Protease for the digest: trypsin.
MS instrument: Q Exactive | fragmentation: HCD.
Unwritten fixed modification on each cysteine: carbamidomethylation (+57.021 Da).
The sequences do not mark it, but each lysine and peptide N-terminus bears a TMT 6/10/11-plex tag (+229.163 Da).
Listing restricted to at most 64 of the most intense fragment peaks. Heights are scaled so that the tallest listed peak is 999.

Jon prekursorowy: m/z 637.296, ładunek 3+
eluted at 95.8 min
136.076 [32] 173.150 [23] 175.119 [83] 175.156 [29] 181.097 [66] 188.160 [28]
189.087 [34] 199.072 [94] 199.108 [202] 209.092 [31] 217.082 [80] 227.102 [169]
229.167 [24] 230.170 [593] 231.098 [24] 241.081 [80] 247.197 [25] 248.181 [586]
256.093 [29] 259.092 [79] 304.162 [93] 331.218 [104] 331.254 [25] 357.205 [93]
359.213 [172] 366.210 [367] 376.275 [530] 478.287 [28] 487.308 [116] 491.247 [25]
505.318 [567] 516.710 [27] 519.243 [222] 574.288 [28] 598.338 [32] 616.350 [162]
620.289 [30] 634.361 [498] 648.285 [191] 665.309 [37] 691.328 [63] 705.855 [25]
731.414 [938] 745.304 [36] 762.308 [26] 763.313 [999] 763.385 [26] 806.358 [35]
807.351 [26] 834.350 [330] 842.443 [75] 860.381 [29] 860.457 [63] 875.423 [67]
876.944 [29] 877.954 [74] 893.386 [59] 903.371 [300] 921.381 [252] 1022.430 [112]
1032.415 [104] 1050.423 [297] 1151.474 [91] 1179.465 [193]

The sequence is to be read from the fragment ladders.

For precursor m/z 637.296 and charge 3+: neutral mass 1908.866 Da.

y series, C-terminal end first, starting from the mass of water plus a proton (19.018):
y1 376.275: +357.257 = K(+229.16)
y2 505.318: +129.043 = E
y3 634.361: +129.043 = E
y4 731.414: +97.053 = P
y5 860.457: +129.043 = E
Going from the last y ion to the whole peptide (MH+): 1049.42 = a gap of unknown composition

b series from the N-terminal end, starting value H+ (1.007):
b1 359.213: +358.206 = E with the terminal +229.16
b2 519.243: +160.030 = C(+57.02)
b3 648.285: +129.042 = E
b4 763.313: +115.028 = D
b5 834.350: +71.037 = A
b6 921.381: +87.031 = S
b7 1050.423: +129.042 = E
b8 1179.465: +129.042 = E

The spectrum matches ECEDASEEPEEK, whose calculated mass is 1908.866 Da.

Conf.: 99%
Fragment ions: internal SE-CO at 189.09, internal SE-H2O at 199.07, internal EP-CO at 199.11, internal EP-H2O at 209.09, internal SE at 217.08, internal EP at 227.10, intact tag at 230.17, internal EE-CO at 231.10, internal EE-H2O at 241.08, internal EE at 259.09, a1 at 331.22, y4-H2O++ at 357.21, b1 at 359.21, y4++ at 366.21, y1 at 376.28, y2-H2O at 487.31, a2 at 491.25, y2 at 505.32, b2 at 519.24, y8++ at 574.29, y3-H2O at 616.35, a3 at 620.29, y3 at 634.36, b3 at 648.29, y4 at 731.41, b4-H2O at 745.30, b4 at 763.31, a5 at 806.36, b5 at 834.35, y5-H2O at 842.44, y5 at 860.46, a6 at 893.39, b6-H2O at 903.37, b6 at 921.38, a7 at 1022.43, b7-H2O at 1032.42, b7 at 1050.42, a8 at 1151.47, b8 at 1179.47